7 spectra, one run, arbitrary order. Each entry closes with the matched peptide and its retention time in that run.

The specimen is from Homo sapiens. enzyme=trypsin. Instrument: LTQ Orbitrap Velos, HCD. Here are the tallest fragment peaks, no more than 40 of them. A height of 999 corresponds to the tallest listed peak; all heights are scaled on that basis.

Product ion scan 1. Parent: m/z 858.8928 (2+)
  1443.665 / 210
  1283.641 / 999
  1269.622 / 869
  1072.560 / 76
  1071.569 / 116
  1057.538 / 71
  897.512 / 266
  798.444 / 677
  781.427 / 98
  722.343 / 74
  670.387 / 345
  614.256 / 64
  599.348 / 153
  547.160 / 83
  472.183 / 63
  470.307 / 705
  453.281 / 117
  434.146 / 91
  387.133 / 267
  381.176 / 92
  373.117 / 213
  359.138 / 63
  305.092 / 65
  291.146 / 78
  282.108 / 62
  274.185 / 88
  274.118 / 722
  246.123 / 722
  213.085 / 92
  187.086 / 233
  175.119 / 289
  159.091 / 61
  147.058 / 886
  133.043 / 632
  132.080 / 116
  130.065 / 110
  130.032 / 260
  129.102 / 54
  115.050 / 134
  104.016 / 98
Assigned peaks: y1 (175.119), y2 (274.185), y4 (470.307), y5 (599.348), y6 (670.387), y7 (798.444), y8 (897.512), y9 (1071.569), y11 (1283.641), y12 (1443.665), y12^2 (722.343), b2 (274.118), b3 (434.146), y4-NH3 (453.281), y7-NH3 (781.427), a2 (246.123), internal PD (213.085), internal C[Carbamidomethyl]PD (373.117), internal PDC[Propionamide] (387.133), internal C[Carbamidomethyl]PDC[Propionamide] (547.160), internal PDC[Propionamide]VQ (614.256), C(cam) immonium (133.043), W immonium (159.091)
Sequence: SWC[Carbamidomethyl]PDC[Propionamide]VQAEPVVR, good, 90%
Recorded at 35.0 min

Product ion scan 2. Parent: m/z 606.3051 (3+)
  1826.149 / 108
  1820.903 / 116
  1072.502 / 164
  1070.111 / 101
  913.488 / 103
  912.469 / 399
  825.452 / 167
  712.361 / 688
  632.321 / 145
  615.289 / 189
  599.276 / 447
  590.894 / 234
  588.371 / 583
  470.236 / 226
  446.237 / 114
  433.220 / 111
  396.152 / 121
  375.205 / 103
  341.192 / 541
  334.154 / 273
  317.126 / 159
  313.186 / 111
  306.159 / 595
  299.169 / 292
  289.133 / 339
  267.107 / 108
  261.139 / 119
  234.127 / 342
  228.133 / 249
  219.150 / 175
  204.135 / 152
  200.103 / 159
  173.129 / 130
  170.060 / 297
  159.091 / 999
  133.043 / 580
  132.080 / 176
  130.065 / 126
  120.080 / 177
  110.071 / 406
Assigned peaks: y2 (204.135), y3 (341.192), y4 (470.236), y5 (599.276), y6 (712.361), y7 (825.452), y8 (912.469), y9 (1072.502), b2 (334.154), b3 (433.220), b5 (632.321), b5-NH3 (615.289), a2 (306.159), internal QA (200.103), internal VQ (228.133), internal EH (267.107), internal VQA (299.169), internal QAL (313.186), internal EEH (396.152), internal FVQA (446.237), H immonium (110.071), F immonium (120.080), C(cam) immonium (133.043), W immonium (159.091)
Sequence: WFVQALC[Carbamidomethyl]SILEEHGK, firm, 99%
Recorded at 62.6 min

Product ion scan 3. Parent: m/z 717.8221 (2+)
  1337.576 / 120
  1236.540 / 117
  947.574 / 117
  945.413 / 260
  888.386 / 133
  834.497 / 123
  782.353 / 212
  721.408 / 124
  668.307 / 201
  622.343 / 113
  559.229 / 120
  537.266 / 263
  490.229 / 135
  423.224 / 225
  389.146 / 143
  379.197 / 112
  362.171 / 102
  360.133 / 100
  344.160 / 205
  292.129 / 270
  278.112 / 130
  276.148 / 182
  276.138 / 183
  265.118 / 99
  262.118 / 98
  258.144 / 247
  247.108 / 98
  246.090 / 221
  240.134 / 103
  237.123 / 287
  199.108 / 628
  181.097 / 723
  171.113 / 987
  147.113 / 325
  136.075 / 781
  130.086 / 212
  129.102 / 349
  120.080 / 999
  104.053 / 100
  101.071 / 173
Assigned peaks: y1 (147.113), y3 (423.224), y4 (537.266), y5 (668.307), y6 (782.353), y7 (945.413), y9 (1236.540), y10 (1337.576), b2 (199.108), b3 (362.171), b4 (490.229), y1-H2O (129.102), y1-NH3 (130.086), y2-H2O (258.144), b2-H2O (181.097), b3-H2O (344.160), a2 (171.113), internal TY-CO (237.123), internal NM (246.090), internal TY-H2O (247.108), internal NF (262.118), internal TY (265.118), internal YN (278.112), internal YQ (292.129), internal NMN (360.133), Q immonium (101.071), M immonium (104.053), F immonium (120.080), Y immonium (136.075)
Sequence: PTYQYNMNFEK, firm, 99%
Recorded at 32.8 min

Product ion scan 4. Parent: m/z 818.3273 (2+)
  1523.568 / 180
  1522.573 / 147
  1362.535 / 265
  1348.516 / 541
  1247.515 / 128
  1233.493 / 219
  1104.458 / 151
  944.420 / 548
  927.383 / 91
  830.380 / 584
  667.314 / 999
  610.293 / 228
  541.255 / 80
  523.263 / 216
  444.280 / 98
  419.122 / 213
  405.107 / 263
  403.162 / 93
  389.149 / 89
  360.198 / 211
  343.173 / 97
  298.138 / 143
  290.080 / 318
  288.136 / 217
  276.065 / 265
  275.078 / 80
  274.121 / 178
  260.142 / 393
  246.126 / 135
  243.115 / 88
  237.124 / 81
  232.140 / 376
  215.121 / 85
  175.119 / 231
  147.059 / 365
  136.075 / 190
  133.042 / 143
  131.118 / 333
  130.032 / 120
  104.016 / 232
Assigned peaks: y1 (175.119), y2 (232.140), y3 (360.198), y4 (523.263), y5 (610.293), y6 (667.314), y7 (830.380), y8 (944.420), y9 (1104.458), y10 (1233.493), y11 (1348.516), y12 (1522.573), b2 (288.136), b3 (403.162), y3-NH3 (343.173), a2 (260.142), internal C[Carbamidomethyl]N (275.078), internal C[Propionamide]D (290.080), internal DEC[Carbamidomethyl] (405.107), internal C[Propionamide]DE (419.122), C(cam) immonium (133.042), Y immonium (136.075), y12 M+1 (1523.568)
Sequence: IC[Propionamide]DEC[Carbamidomethyl]NYGSYQGR, good, 90%
Recorded at 24.7 min

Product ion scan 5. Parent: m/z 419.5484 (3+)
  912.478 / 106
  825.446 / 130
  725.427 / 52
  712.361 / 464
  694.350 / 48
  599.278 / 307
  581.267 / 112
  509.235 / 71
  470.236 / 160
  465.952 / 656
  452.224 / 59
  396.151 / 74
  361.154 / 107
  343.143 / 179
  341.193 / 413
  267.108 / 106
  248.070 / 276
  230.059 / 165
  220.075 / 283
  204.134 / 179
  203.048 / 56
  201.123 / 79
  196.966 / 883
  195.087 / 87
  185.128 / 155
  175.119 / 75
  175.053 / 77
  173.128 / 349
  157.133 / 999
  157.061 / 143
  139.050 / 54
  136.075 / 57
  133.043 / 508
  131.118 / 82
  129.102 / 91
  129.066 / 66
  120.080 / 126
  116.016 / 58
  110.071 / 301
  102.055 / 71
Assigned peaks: y2 (204.134), y3 (341.193), y4 (470.236), y5 (599.278), y6 (712.361), y7 (825.446), y8 (912.478), b2 (185.128), y1-H2O (129.102), y4-H2O (452.224), y5-H2O (581.267), y6-H2O (694.350), a2 (157.133), internal SI-CO (173.128), internal HG (195.087), internal SI (201.123), internal C[Carbamidomethyl]S-CO (220.075), internal C[Carbamidomethyl]S-H2O (230.059), internal C[Carbamidomethyl]S (248.070), internal EH (267.108), internal LC[Carbamidomethyl]S-H2O (343.143), internal LC[Carbamidomethyl]S (361.154), internal EEH (396.151), internal LEEH (509.235), E immonium (102.055), H immonium (110.071), C(cam) immonium (133.043)
Sequence: ALC[Carbamidomethyl]SILEEHGK, firm, 99%
Recorded at 29.4 min

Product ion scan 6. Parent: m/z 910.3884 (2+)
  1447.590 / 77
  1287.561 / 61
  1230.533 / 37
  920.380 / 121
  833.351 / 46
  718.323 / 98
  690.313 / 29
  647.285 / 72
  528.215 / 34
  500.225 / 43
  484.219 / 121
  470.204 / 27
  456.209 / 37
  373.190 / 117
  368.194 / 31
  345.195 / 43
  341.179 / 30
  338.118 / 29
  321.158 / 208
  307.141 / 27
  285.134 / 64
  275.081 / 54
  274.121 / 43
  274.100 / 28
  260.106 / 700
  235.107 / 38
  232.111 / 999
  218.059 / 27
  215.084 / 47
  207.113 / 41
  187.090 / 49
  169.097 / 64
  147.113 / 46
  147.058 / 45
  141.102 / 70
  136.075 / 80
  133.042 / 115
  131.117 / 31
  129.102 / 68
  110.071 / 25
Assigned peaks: y1 (147.113), y2 (321.158), y3 (484.219), y4 (647.285), y5 (718.323), y6 (833.351), y7 (920.380), y11 (1230.533), y12 (1287.561), y13 (1447.590), b2 (260.106), b3 (373.190), y1-H2O (129.102), a1 (133.042), a2 (232.111), a3 (345.195), internal AY-CO (207.113), internal C[Carbamidomethyl]G (218.059), internal AY (235.107), internal SDA (274.100), internal IC[Carbamidomethyl] (274.121), internal C[Carbamidomethyl]GG (275.081), internal YC[Propionamide] (338.118), internal PGVS (341.179), internal PGVSD (456.209), Y immonium (136.075)
Sequence: C[Carbamidomethyl]VIC[Carbamidomethyl]GGPGVSDAYYC[Propionamide]K, good, 90%
Recorded at 33.5 min

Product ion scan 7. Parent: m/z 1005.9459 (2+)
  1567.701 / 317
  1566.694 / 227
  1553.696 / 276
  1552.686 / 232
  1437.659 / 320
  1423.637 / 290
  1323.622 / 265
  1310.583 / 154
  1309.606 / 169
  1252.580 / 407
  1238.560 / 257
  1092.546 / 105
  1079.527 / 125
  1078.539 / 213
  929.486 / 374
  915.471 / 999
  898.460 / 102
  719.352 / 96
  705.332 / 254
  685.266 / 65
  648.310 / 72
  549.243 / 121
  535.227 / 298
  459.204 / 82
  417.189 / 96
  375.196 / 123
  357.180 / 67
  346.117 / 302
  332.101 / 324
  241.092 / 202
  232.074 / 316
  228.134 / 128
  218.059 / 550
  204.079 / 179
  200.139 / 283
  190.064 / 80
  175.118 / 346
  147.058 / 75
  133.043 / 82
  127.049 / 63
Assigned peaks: y1 (175.118), y3 (375.196), y4 (535.227), y5 (648.310), y6 (705.332), y8 (915.471), y9 (1078.539), y10 (1252.580), y11 (1323.622), y12 (1437.659), y13 (1566.694), b2 (218.059), b3 (332.101), a2 (190.064), internal NI-CO (200.139), internal C[Carbamidomethyl]A-CO (204.079), internal NI (228.134), internal C[Carbamidomethyl]A (232.074), C(cam) immonium (133.043), y13 M+1 (1567.701)
Sequence: GC[Carbamidomethyl]NIENAC[Propionamide]YPLGIC[Carbamidomethyl]AER, good, 90%
Recorded at 37.9 min